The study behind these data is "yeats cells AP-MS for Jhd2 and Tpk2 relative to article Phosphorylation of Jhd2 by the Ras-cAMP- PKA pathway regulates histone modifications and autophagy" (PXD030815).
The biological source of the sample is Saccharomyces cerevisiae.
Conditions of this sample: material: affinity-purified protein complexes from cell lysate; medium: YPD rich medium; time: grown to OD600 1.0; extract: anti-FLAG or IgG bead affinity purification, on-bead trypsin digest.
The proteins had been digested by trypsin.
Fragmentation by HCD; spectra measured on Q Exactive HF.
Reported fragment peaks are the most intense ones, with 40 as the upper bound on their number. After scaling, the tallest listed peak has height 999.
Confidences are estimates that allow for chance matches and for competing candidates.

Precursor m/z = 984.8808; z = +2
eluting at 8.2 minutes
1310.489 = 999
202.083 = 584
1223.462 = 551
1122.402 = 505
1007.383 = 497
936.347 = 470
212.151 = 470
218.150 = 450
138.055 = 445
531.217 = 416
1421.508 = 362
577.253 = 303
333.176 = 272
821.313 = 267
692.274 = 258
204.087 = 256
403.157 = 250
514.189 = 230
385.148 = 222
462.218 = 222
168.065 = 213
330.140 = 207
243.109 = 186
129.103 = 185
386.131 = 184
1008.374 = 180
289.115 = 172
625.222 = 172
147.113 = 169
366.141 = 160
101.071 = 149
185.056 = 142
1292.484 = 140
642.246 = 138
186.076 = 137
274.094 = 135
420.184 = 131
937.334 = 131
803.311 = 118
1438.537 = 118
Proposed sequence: SNSNQQSTDADEDDEDAK
Reliability: 99%
Lower-ranked matches: none
Modified residues: none
Formula: C73H113N23O41
Theoretical neutral mass: 1967.7464 Da
Bond coverage: 16 of 17
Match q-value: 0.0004
Protein match: 26S proteasome regulatory subunit 7 homolog (RPT1, P33299)
Organism: Saccharomyces cerevisiae
Order not shown by the fragments: S1-N2
Annotation: {"101.071": "imm Q", "129.103": "y_1-H2O", "147.113": "y_1", "185.056": "b_2-NH3", "202.083": "b_2", "218.150": "y_2", "243.109": "internal NQ", "289.115": "b_3", "330.140": "internal SNQ", "333.176": "y_3", "385.148": "b_4-H2O", "386.131": "b_4-NH3", "403.157": "b_4", "462.218": "y_4", "514.189": "b_5-NH3", "531.217": "b_5", "577.253": "y_5", "642.246": "b_6-NH3", "692.274": "y_6", "803.311": "y_7-H2O", "821.313": "y_7", "936.347": "y_8", "1007.383": "y_9", "1122.402": "y_10", "1223.462": "y_11", "1292.484": "y_12-H2O", "1310.489": "y_12", "1421.508": "y_13-NH3", "1438.537": "y_13"}